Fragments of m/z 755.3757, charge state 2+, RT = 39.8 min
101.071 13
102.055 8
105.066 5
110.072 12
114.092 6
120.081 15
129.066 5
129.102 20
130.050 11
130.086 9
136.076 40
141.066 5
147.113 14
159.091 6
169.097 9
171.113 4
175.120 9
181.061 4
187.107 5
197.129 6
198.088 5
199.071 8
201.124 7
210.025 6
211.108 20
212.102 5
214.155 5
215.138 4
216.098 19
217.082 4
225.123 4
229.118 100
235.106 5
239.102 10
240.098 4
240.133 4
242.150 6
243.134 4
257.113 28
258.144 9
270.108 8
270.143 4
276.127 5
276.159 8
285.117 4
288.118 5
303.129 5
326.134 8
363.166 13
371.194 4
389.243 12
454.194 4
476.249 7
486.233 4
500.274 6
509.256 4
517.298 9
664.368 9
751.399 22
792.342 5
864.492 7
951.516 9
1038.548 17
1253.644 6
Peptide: [+42.0106]-DVSQSSISFQIEK
ID confidence: almost certain
Molecular formula: C65H104N16O25
Calculated mass: 1508.7359 Da
Precursor error: +0.7 ppm
Explained intensity: 70%
Backbone bonds with an ion: 10 of 12
From protein: Semenogelin-2 (SEMG2, Q02383)
Residues: 488-500
Precursor neutral mass: 1508.737 Da
Identified fragments:
y1	147.113
y2	276.159
y3	389.243
y4	517.298
y5	664.368
y6	751.399
y7	864.492
y8	951.516
y9	1038.548
y11	1253.644
b2	257.113
y1-H2O	129.102
y1-NH3	130.086
y2-H2O	258.144
y4-NH3	500.274
b2-H2O	239.102
b3-H2O	326.134
b4-H2O	454.194
a1	130.050
a2	229.118
VS-H2O internal	169.097
VS internal	187.107
SQ-H2O internal	198.088
SI internal	201.124
QI-CO internal	214.155
IE-CO internal	215.138
SQ internal	216.098
IE-H2O internal	225.123
SF internal	235.106
QI internal	242.150
IE internal	243.134
SQS internal	303.129
SFQ internal	363.166
QIE internal	371.194
ISFQ internal	476.249
immonium Q	101.071
immonium E	102.055
immonium F	120.081

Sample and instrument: Species: Homo sapiens. Digest: trypsin. Fragmentation by HCD.